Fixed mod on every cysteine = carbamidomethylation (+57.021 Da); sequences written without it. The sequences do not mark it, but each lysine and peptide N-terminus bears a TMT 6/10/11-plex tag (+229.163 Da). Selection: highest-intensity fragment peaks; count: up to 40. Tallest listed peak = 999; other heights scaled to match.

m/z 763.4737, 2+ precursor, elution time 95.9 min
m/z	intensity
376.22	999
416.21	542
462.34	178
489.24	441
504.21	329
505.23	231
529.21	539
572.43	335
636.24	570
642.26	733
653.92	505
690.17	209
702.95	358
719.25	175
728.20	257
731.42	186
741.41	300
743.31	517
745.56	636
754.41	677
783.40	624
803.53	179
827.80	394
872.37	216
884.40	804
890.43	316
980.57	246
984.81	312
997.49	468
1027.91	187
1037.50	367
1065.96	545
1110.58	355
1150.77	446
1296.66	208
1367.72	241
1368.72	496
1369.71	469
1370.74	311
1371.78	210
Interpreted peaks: 376.22: y1; 416.21: b2; 489.24: y2; 529.21: b3; 636.24: y3; 642.26: b4; 743.31: b5; 754.41: precursor-H2O^2; 783.40: y4; 872.37: b6-H2O; 884.40: y5; 890.43: b6; 980.57: y6-NH3; 997.49: y6; 1037.50: b7; 1110.58: y7
Putative peptide: GELLTFFLK [confident, 99%]
Calculated mass: 1524.9321 Da | Precursor error: +0.5 ppm | From protein: Adenylate cyclase type 3 (ADCY3, O60266) | Residues: 1112-1120 | Taxon: Homo sapiens | Precursor neutral mass: 1524.933 Da

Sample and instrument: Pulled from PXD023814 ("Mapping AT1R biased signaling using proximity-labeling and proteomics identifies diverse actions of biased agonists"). The sample was obtained from Homo sapiens. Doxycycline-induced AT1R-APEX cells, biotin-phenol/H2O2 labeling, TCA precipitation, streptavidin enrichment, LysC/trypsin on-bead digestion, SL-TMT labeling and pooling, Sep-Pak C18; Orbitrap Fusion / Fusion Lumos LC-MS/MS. Recorded for this sample: material: cells (streptavidin-enriched proximity-labeled proteins); genotype: doxycycline-inducible AT1R-APEX overexpression; extract: biotin-streptavidin enrichment; method: TMT multiplexed labeling, Orbitrap. The proteins underwent trypsin digestion. Fragmentation method: CID. Expect fragment mass errors of up to 0.5 m/z.